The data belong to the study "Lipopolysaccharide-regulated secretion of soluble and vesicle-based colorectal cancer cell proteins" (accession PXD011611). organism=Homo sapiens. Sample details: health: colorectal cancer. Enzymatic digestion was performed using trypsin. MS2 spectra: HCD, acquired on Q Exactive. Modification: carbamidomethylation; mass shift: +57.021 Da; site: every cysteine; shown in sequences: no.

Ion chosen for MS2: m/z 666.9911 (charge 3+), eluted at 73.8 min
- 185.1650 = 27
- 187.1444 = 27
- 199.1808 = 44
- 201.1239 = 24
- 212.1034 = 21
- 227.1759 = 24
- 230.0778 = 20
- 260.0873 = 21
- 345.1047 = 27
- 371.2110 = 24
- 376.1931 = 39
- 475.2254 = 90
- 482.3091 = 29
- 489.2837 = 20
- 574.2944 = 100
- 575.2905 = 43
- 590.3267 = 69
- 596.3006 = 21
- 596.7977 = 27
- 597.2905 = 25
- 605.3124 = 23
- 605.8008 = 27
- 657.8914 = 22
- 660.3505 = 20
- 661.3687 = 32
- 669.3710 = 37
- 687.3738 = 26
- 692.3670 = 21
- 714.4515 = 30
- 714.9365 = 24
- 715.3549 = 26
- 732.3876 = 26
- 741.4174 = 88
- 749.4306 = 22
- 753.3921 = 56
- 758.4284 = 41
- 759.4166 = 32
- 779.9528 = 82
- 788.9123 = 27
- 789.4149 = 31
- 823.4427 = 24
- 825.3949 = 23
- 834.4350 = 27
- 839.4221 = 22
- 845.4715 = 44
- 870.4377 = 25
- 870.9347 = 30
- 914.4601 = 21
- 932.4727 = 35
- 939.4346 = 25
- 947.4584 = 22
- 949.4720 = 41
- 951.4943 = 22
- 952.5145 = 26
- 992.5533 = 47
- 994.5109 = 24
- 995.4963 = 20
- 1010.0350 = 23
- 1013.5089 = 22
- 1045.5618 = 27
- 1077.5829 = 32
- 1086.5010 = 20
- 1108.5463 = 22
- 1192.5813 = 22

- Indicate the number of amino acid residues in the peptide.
  Number of residues: 17.

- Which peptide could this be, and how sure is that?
  DGSYAWEIKDFLVGQDR (99%)

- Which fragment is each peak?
  260.0873 = b3, 475.2254 = y4, 574.2944 = y5, 660.3505 = y11++, 669.3710 = y6-H2O, 687.3738 = y6, 753.3921 = y12++, 788.9123 = y13++, 789.4149 = y13++ isotope, 834.4350 = y7, 870.4377 = y14++, 870.9347 = y14++ isotope, 949.4720 = y8, 1077.5829 = y9

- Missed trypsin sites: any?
  The count is 1, after K9.

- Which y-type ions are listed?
  y4, y5, y6, y7, y8, y9, y11, y12, y13 and y14.

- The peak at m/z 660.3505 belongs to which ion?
  Ion: y11++. m/z: 660.3505. Corresponds to the last 11 residues (EIKDFLVGQDR), charge 2+.

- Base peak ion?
  mz=574.2944; ion=y5; description=the last 5 residues (VGQDR), charge 1+